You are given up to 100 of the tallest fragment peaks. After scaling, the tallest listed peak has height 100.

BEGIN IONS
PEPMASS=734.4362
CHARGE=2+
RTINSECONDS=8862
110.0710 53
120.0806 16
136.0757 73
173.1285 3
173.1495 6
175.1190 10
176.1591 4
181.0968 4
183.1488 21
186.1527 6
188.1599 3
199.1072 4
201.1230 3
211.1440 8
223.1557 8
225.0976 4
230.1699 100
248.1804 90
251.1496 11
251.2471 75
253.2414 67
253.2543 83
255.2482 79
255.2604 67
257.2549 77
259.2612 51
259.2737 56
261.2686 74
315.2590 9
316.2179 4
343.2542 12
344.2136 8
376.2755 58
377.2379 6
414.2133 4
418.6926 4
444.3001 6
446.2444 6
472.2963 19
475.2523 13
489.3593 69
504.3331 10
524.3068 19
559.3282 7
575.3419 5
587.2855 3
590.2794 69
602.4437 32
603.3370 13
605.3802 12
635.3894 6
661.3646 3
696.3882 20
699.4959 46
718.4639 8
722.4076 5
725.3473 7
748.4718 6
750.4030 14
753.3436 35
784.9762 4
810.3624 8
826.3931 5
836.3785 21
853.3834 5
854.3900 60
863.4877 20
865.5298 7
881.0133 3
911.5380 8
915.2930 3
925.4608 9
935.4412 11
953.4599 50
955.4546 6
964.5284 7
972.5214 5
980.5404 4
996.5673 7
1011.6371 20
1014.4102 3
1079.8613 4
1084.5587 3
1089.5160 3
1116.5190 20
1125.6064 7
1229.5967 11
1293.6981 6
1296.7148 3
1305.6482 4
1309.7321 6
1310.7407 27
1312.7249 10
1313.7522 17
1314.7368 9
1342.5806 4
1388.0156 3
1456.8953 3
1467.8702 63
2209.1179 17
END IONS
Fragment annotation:
120.0806,imm F
230.1699,whole tag
315.2590,a1
343.2542,b1
376.2755,y1
444.3001,a2
472.2963,b2
504.3331,y2
575.3419,a3
603.3370,b3
605.3802,y3
718.4639,y4
722.4076,a4
750.4030,b4
863.4877,b5
865.5298,y5
964.5284,b6
996.5673,y6
1125.6064,y7
Top hit: (+229.16)-LEMFLTQK(+229.16) [0.90]
PTMs: a TMT 6/10/11-plex tag on the N-terminus and a TMT 6/10/11-plex tag on K8
Calculated monoisotopic mass: 1466.8573 Da
Precursor mass error: +0.4 ppm
Share of listed intensity explained: 16%
Protein match: mitogen-activated protein kinase kinase (MGAL_10B007939, A0A8B6CWY2)
Location: 69-76
Organism: Mytilus galloprovincialis
Neutral mass: 1466.858 Da
Order taken from the database: none

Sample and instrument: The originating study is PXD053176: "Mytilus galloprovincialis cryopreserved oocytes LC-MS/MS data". Origin (species): Mytilus galloprovincialis. The sample: material: oocytes; multiplexed conditions: seawater control, DMSO 1.5 M, ethylene glycol 1.5 M, each cryoprotectant with flash freezing or monitored slow freezing; fraction: 7. The protease here was trypsin. Acquisition was done on LTQ Orbitrap Elite.